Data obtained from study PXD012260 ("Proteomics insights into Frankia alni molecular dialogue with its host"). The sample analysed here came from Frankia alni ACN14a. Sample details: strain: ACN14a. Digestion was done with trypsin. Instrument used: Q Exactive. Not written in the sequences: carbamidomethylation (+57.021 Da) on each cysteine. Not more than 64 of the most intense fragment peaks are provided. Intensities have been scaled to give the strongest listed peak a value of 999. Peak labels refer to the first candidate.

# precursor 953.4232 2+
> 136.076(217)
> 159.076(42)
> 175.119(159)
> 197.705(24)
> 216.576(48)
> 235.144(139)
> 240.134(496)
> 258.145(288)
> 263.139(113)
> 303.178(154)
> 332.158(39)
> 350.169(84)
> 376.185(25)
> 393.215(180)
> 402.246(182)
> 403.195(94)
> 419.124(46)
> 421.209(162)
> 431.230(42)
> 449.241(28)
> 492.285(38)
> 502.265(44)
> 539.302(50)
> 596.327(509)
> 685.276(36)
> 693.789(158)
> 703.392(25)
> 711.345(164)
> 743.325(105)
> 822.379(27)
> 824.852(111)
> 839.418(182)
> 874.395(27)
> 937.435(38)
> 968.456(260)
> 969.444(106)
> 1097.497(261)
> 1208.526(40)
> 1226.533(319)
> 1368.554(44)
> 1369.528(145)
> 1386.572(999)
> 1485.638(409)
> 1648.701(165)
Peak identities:
175.119  y(1) +R
303.178  y(2) +Q
402.246  y(3) +V
539.302  y(4) +H
596.327  y(5) +G
839.418  y(7) +QD
968.456  y(8) +E
1097.497  y(9) +E
1226.533  y(10) +E
1386.572  y(11) +C
693.789  y(11)²⁺
1485.638  y(12) +V
743.325  y(12)²⁺
1648.701  y(13) +Y
824.852  y(13)²⁺
874.395  y(14)²⁺ +V
159.076  b(2) +AS
258.145  b(3) +V
421.209  b(4) +Y
822.379  y(7)-NH3
1208.526  y(10)-H2O
1368.554  y(11)-H2O
685.276  y(11)-NH3²⁺
240.134  b(3)-H2O
403.195  b(4)-H2O
502.265  b(5)-H2O
393.215  a(4)
235.144  int VY-CO
263.139  int VY
332.158  int SVY-H2O
350.169  int SVY
419.124  int CEE
449.241  int SVYV
136.076  imm Y
Proposed peptide: ASVYVCEEEQDGHVQR
Chance of being right: 0.99
Not ruled out: none found
Mods: only the fixed ones
Theoretical neutral mass: 1904.8323 Da
Precursor error: -0.2 ppm
Cleavages seen: 13 of 15
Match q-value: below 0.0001
Protein match: DUF1015 domain-containing protein (FRAAL5189, Q0RFB7)
Position in protein: 93-108